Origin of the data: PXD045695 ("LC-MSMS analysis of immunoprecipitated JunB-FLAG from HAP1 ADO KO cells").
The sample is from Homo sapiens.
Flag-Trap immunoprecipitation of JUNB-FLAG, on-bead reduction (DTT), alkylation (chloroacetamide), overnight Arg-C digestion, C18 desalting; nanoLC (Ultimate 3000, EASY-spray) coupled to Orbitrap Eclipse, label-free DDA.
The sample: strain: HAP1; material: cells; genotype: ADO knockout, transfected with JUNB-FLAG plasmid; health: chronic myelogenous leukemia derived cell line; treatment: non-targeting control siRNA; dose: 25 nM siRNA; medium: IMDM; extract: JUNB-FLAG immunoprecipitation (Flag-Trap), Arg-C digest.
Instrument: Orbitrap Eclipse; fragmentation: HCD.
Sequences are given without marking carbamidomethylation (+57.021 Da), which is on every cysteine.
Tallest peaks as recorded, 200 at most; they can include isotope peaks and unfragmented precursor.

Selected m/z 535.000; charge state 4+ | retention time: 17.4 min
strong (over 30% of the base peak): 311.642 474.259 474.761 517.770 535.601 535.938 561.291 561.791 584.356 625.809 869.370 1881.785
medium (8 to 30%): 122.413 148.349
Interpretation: GPSPEGSSSTESSPEHPPKSR, probability 90%
Modified residues: none | Chemical formula: C87H137N27O36 | Theoretical neutral mass: 2135.9720 Da | Cleavages seen: 5 of 20 | Organism: Homo sapiens | Observed mass: 2135.971 Da
Ions assigned: 474.259 y8++ | 474.761 y8++ iso1 | 517.770 y9++ | 561.291 y10++ | 561.791 y10++ iso1 | 584.356 y5+ | 625.809 y11++ | 869.370 b10-H2O+